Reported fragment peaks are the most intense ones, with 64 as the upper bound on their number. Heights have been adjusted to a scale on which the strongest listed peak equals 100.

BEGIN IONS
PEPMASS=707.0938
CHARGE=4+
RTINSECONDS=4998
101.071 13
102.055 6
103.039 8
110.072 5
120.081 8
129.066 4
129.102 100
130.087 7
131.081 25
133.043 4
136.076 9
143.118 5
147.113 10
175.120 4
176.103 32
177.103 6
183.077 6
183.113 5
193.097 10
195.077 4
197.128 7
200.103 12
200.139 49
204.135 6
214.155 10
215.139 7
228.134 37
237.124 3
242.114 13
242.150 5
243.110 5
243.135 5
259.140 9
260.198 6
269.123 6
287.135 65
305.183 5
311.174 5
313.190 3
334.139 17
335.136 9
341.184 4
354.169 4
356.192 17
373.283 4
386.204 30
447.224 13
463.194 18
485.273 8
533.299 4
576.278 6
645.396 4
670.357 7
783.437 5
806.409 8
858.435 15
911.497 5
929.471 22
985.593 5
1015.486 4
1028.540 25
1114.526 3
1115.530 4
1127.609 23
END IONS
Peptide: (cam)-VAQLEAQC(cam)QEPC(cam)KDTVQIHDITGK (0.35)
Peak identities: 101.07 = imm Q, 102.06 = imm E, 110.07 = imm H, 129.10 = a1, 130.09 = y1-NH3, 133.04 = imm C(cam), 147.11 = y1, 200.14 = a2, 204.14 = y2, 228.13 = b2, 305.18 = y3, 313.19 = internal-AQL, 356.19 = b3, 533.30 = y5, 670.36 = y6, 783.44 = y7, 806.41 = y14++, 911.50 = y8, 1114.53 = y19++

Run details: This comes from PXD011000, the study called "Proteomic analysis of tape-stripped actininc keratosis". Biological source: Homo sapiens. Sample conditions: material: skin stratum corneum (tape strip); clinical group: actinic keratosis lesion. The sample was digested using trypsin. Measured on Q Exactive (HCD).